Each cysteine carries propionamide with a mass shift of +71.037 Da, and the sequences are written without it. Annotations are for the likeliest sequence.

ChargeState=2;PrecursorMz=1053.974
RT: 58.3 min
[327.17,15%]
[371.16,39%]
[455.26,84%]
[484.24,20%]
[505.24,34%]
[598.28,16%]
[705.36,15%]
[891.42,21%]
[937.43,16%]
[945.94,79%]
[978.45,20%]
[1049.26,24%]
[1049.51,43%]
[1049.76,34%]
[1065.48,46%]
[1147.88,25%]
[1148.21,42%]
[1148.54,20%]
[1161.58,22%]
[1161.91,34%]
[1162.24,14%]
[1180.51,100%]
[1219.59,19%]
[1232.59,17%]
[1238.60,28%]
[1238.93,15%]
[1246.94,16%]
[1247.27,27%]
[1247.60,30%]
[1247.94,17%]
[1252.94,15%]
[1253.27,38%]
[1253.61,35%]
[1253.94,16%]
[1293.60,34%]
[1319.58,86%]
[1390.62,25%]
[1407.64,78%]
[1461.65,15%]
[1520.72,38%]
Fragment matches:
mz,ion
1180.51,y12
945.94,y19 2+
1407.64,y14
1065.48,y11
371.16,internal-EPSG
1520.72,y15
1293.60,y13
505.24,y5
1390.62,y14-NH3
891.42,y9
484.24,internal-PSGEI
978.45,y10
598.28,internal-PSGEIN
937.43,y19-NH3 2+
705.36,y7
Possible peptides:
1) SEPSGEINIDSSGETVGSGER: firm
Modifications: none; Molecular formula: C83H135N25O39; Calculated mass: 2105.9349 Da; Bonds covered: 10 of 20; Species: Homo sapiens; Observed mass: 2105.933 Da; Residues whose order the peaks leave open: S1-E2, P3-E6, G13-E14, T15-V16, G17-R21

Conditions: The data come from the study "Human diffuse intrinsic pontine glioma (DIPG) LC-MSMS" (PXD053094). Sample organism: Homo sapiens. Recorded for this sample: material: anti-Flag immunoprecipitate from whole-cell lysate; extract: Flag affinity pull-down, SDS-PAGE gel bands. Cleaved with trypsin. Recorded with HCD fragmentation (instrument: Q Exactive HF).